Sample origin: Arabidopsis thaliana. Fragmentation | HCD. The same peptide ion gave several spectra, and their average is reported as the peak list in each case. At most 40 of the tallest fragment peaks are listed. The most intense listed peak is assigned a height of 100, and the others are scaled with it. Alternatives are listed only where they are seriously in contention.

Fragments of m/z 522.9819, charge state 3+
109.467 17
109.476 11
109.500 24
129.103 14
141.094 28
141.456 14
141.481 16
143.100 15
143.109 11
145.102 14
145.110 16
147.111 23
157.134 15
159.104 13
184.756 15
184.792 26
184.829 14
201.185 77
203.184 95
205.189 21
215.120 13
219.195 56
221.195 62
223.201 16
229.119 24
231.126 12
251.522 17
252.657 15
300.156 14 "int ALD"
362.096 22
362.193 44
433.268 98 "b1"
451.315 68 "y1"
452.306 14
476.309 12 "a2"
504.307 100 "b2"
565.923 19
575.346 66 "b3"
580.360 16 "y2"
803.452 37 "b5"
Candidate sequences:
#1 (itraq8)-QAALDALEK(itraq8) (0.99)
Mods: an iTRAQ 8-plex tag on the N-terminus and an iTRAQ 8-plex tag on K9; Elemental formula: C55[13C]14H119N17[15N]2O21; Calculated monoisotopic mass: 1565.9238 Da; Share of listed intensity explained: 34%; Bond coverage: 6 of 8; Order not fixed by the main ion series: L4-D5, A6-L7